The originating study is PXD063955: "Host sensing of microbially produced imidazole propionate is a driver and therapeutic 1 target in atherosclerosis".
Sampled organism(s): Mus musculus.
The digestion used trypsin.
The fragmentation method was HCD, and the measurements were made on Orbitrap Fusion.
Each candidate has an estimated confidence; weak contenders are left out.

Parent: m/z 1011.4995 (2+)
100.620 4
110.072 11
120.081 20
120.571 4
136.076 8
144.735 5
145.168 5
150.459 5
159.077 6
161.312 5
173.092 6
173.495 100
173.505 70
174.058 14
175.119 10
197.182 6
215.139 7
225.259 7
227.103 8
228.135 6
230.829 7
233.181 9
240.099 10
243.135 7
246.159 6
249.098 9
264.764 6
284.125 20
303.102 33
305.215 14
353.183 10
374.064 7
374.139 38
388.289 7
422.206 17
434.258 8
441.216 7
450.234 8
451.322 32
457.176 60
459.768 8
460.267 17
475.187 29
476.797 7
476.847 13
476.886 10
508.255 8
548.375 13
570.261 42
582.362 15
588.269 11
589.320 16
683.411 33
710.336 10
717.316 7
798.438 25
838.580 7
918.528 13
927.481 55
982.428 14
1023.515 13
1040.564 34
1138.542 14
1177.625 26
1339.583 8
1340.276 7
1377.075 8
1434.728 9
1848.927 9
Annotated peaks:
ion	m/z
y1	451.322
y2	582.362
y3	683.411
y4	798.438
y5	927.481
y6	1040.564
y7	1177.625
y7 2+	589.320
y9	1434.728
y13	1848.927
b1	174.058
b2	303.102
b3	374.139
b4	475.187
b5	588.269
b6	717.316
b8	982.428
b11	1339.583
b4-H2O	457.176
b5-H2O	570.261
AT internal	173.092
TL internal	215.139
LE internal	243.135
LEQH internal	508.255
imm. H	110.072
tag ion	305.215
ID: [Acetyl]-MEATLEQHLEDTMK[TMTpro] (99%)
Modifications: acetylation on the N-terminus and a TMTpro tag on K14 | Explained intensity: 51% | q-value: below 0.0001 | Protein's organism: Mus musculus | Measured neutral mass: 2020.984 Da